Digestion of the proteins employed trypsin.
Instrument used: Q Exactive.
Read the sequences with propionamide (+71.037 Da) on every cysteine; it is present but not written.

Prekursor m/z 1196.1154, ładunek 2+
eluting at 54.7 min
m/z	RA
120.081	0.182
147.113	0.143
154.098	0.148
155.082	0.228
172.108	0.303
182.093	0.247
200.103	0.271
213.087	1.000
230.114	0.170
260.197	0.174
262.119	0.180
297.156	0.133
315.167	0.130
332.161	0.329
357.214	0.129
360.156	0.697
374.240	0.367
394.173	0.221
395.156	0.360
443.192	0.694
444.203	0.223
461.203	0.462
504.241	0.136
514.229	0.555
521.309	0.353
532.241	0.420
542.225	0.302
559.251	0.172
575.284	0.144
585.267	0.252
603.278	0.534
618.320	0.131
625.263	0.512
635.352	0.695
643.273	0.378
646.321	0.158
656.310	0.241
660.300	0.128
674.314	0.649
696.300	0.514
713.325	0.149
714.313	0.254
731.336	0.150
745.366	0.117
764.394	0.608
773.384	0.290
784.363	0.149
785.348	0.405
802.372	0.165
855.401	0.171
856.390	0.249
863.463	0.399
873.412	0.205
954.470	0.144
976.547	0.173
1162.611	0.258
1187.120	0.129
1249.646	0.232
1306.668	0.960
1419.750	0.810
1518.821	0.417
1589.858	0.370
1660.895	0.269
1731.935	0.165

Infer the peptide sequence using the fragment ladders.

Precursor m/z 1196.1154 at 2+ works out to 2390.216 Da neutral mass.

y ions, from the C-terminus, starting at water plus a proton (19.018):
y1 147.113: +128.095 = K
y2 260.197: +113.084 = L/I
y3 374.240: +114.043 = N
y4 521.309: +147.069 = F
y5 635.352: +114.043 = N
y6 764.394: +129.042 = E
y7 863.463: +99.069 = V
y8 976.547: +113.084 = L/I
y 1162.611: +186.064 = perhaps W, or A + D, or E + G (order unknown)
y 1249.646: +87.035 = S
y 1306.668: +57.022 = G
y 1419.750: +113.082 = L/I
y 1518.821: +99.071 = V
y 1589.858: +71.037 = A
y 1660.895: +71.037 = A
y 1731.935: +71.040 = A
MH+ exceeds the last y ion by 659.29, corresponding to an unresolved gap

b series, reading in from the N-terminus, initial value a proton (1.007):
b2 200.103: +199.096 = perhaps A + Q (order unknown)
b3 297.156: +97.053 = P
b5 559.251: +262.095 = perhaps D + F, or M + M (order unknown)
b6 660.300: +101.049 = T
b7 731.336: +71.036 = A
b8 802.372: +71.036 = A
b9 873.412: +71.040 = A

Sequence with mass gaps: [199.096 Da]P[262.095 Da]TAAAVLGS[186.064 Da]LVENFNLK. L is written for L/I.

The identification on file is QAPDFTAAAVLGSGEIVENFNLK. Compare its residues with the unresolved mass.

QA accounts for the 199.096 gap (calc. 199.096).
DF accounts for the 262.095 gap (calc. 262.095).
GE accounts for the 186.064 gap (calc. 186.064).
Calculated mass 2390.212 Da; observed 2390.216 Da.

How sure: near certain, 99%
Peak annotations: 147.113 y1, 260.197 y2, 374.240 y3, 521.309 y4, 635.352 y5, 764.394 y6, 863.463 y7, 976.547 y8, 1162.611 y10, 1249.646 y11, 1306.668 y12, 1419.750 y13, 1518.821 y14, 1589.858 y15, 1660.895 y16, 1731.935 y17, 200.103 b2, 297.156 b3, 559.251 b5, 660.300 b6, 731.336 b7, 802.372 b8, 873.412 b9, 357.214 y3-NH3, 618.320 y5-NH3, 182.093 b2-H2O, 394.173 b4-H2O, 395.156 b4-NH3, 542.225 b5-NH3, 643.273 b6-NH3, 713.325 b7-H2O, 714.313 b7-NH3, 784.363 b8-H2O, 785.348 b8-NH3, 855.401 b9-H2O, 856.390 b9-NH3, 954.470 b10-H2O, 172.108 a2, 1187.120 precursor-H2O 2+, 213.087 internal-PD, 262.119 internal-NF, 315.167 internal-TAAA, 360.156 internal-PDF, 461.203 internal-PDFT, 532.241 internal-PDFTA, 603.278 internal-PDFTAA, 120.081 imm(F)